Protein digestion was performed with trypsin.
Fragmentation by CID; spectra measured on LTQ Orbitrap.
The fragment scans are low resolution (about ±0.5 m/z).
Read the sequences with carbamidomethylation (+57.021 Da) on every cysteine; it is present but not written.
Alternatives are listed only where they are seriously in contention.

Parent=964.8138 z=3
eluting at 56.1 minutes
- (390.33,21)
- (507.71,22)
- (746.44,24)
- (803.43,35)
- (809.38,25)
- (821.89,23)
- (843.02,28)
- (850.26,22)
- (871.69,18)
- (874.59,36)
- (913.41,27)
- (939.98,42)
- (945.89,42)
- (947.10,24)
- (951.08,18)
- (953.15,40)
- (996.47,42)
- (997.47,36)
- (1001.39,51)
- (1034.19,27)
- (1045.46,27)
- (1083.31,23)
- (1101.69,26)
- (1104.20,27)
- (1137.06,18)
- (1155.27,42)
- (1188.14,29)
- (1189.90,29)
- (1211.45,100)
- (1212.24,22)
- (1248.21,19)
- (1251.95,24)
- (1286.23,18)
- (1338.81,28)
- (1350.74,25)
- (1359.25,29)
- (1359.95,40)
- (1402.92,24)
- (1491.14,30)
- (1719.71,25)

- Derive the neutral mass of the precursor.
  First m/z − 1.00728, then × 3: 2891.420 Da.

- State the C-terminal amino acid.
  Arginine (R)

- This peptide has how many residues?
  Residue count: 29.

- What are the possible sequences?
  TALNAITESLSSTMADINNAAGQVESGAR
Assignment confidence: 0.90

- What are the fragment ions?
  y4 390.33 | y7 746.44 | y8 803.43 | y9 874.59 | y19++ 939.98 | y20++ 996.47 | y23++ 1155.27 | y24++ 1211.45 | b11 1101.69 | b17 1719.71 | b21++ 1045.46 | b25++ 1251.95 | b28++ 1359.95 | b20-H2O++ 1001.39 | b28-H2O++ 1350.74

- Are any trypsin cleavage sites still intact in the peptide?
  None.

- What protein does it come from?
  HAMP domain-containing protein (FXB42_13780, A0A5D0WIE9, Acetobacterium wieringae), residues 722 to 750.